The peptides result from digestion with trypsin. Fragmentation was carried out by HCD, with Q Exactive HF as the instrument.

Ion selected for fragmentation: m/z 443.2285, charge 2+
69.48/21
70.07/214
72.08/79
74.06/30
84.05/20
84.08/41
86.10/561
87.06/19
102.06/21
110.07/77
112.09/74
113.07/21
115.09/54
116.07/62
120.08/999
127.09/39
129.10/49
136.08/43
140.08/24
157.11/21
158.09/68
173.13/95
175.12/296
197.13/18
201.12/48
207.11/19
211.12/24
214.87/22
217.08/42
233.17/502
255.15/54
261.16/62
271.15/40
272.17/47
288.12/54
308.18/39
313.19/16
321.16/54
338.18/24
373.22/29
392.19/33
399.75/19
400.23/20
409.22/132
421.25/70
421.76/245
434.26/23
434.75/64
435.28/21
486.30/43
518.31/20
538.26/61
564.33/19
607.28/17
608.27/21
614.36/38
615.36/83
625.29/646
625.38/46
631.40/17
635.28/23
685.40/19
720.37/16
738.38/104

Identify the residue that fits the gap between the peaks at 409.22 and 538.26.
The gap equals 129.04 and corresponds to glutamate (E), which has a residue mass of 129.04.

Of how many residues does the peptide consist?
7 residues in total.

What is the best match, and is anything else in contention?
#1 FLSEAYR, 99%

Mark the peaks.
175.12: y_1 | 338.18: y_2 | 409.22: y_3 | 538.26: y_4 | 625.29: y_5 | 738.38: y_6 | 261.16: b_2 | 157.11: y_1-H2O | 158.09: y_1-NH3 | 321.16: y_2-NH3 | 392.19: y_3-NH3 | 607.28: y_5-H2O | 608.27: y_5-NH3 | 720.37: y_6-H2O | 233.17: a_2 | 173.13: internal-LS-CO | 201.12: internal-LS | 217.08: internal-SE | 288.12: internal-SEA | 84.05: immonium E-H2O | 86.10: immonium L/I | 102.06: immonium E | 112.09: immonium R-NH3 | 120.08: immonium F | 136.08: immonium Y

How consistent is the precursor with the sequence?
m/z calculated: 443.2269. Resulting error: +3.6 ppm.

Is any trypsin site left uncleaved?
None present.

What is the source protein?
Glutathionyl-hydroquinone reductase YqjG (yqjG, A0A0S4KQZ2), residues 102 to 108.